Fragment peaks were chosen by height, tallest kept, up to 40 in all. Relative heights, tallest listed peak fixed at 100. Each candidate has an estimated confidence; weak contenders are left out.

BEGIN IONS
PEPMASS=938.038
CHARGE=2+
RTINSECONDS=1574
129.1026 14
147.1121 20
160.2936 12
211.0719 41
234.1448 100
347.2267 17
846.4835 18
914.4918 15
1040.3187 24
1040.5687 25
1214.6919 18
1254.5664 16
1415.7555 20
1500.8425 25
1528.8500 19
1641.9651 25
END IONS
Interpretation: GLFSAITRPTAVNSLISK (90%)
Mods: none | Molecular formula: C84H143N23O25 | Calculated monoisotopic mass: 1874.0625 Da | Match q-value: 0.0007 | From protein: E3 UFM1-protein ligase 1 (UFL1, O94874) | Location: 192-209 | Protein's organism: Homo sapiens | Observed mass: 1874.061 Da | Stretches of unproven order: G1-R8, P9-V12, N13-S14
Peak identities:
129.10: y1-H2O
147.11: y1
234.14: y2
347.23: y3
846.48: b8
1214.69: b12
1415.76: b14
1528.85: b15
1641.97: b16

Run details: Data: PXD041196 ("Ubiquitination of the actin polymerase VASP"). The sample analysed here came from Homo sapiens. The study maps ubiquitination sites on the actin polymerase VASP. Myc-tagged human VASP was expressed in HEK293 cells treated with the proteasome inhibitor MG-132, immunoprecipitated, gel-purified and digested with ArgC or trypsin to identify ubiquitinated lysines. Peptides were produced with trypsin as the protease. Fragmentation was carried out by HCD, with Q Exactive HF as the instrument.